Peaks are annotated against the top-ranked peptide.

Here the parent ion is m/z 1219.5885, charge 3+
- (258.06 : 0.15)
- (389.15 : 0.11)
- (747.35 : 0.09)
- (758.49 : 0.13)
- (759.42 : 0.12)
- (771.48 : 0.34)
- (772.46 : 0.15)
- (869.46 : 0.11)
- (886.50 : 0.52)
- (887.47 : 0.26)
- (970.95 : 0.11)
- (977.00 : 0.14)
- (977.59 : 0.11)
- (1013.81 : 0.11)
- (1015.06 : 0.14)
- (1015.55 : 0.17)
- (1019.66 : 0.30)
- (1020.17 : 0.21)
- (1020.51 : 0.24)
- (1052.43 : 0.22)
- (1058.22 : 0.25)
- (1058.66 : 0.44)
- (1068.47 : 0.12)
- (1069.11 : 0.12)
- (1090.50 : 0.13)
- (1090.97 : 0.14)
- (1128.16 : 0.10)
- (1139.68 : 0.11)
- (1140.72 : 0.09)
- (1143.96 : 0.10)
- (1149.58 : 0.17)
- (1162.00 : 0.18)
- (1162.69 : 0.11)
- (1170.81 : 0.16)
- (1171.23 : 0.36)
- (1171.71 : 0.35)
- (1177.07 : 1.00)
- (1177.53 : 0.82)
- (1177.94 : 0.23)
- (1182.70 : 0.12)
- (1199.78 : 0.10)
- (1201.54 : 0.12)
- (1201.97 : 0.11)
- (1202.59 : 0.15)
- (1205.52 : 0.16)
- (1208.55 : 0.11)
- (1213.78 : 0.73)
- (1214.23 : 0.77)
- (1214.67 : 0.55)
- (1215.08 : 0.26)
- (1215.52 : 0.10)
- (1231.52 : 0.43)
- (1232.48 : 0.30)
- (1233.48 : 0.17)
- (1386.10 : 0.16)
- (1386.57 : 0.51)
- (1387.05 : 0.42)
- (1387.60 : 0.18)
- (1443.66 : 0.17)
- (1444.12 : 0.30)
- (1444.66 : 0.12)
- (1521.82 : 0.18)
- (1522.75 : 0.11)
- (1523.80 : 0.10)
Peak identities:
389.15	y3
771.48	y6
886.50	y7
1058.66	y9
1205.52	y10
1521.82	y14
977.00	y18^2
1019.66	y27^3
1231.52	b10
1068.47	b18^2
1139.68	b20^2
1386.57	b25^2
1444.12	b26^2
1015.06	b27^3
1128.16	b30^3
1171.23	b31^3
869.46	y7-NH3
772.46	y6+i
887.47	y7+i
1232.48	b10+i
1522.75	y14+i
Suggested sequence: IAWDDEETRDGFRLSSQEAASSFGDDRLLIEK
ID confidence: very likely, 90%
Mods: none
Precursor error: +1.3 ppm
Share of listed intensity explained: 34%
Taxon: Homo sapiens
Neutral mass: 3655.744 Da
Stretches of unproven order: I1-D5, E6-D10, G11-L14, S15-E18, G24-D25

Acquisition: The sample originates from Homo sapiens. Streptavidin-agarose affinity purification of biotinylated proteins from one 15 cm dish; on-bead tryptic digestion; LC-MS/MS on LTQ Orbitrap with 45 or 60 min gradients; MaxQuant analysis. Experimental condition: strain: HEK293A; material: cells; genotype: co-transfected NTD-RRP1B and CTD-PP1g split TurboID; treatment: biotin labeling; time: 4 h biotin labeling; extract: streptavidin affinity purification, on-bead digestion. Proteins were digested with trypsin. Peptides were fragmented with HCD and the spectra were recorded on LTQ Orbitrap. Low-resolution MS/MS; allow 0.5 m/z on fragment masses.